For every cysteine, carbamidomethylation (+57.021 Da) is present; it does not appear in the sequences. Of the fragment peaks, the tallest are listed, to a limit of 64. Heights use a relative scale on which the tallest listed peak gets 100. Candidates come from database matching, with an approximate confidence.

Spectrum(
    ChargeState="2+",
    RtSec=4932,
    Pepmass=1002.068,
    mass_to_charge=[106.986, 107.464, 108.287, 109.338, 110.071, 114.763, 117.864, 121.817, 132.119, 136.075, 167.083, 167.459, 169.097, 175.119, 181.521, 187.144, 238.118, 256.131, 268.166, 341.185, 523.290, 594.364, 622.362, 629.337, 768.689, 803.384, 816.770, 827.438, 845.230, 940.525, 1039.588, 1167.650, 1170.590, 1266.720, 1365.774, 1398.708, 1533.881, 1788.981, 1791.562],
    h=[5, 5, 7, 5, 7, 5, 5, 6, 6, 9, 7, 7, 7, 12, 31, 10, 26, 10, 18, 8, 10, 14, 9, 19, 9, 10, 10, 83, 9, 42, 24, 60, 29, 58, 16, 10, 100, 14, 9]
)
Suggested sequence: TLPSAPAVVQVLPTPQTQR [99%]
Molecular formula: C89H151N25O27
Calculated monoisotopic mass: 2002.1211 Da
Share of listed intensity explained: 71%
Bonds covered: 10 of 18
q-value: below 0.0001
Precursor neutral mass: 2002.121 Da
Order taken from the database: T1-L2, P3-A5, P6-A7, P13-T14, P15-Q18
Ions assigned: [(169.097, "internal-AP"), (175.119, "y1"), (187.144, "a2"), (238.118, "internal-PSA-18"), (256.131, "internal-PSA"), (268.166, "internal-PAV"), (523.290, "internal-PSAPAV"), (594.364, "internal-PAVVQV"), (629.337, "y5"), (827.438, "y7"), (940.525, "y8"), (1039.588, "y9"), (1167.650, "y10"), (1266.720, "y11"), (1365.774, "y12"), (1533.881, "y14"), (1788.981, "y17")]

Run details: The sample derives from Toxoplasma gondii ME49. Sample conditions: strain: ME49; extract: in-gel tryptic digest. Peptides were generated by digestion with trypsin. Note that the instrument was Orbitrap Eclipse.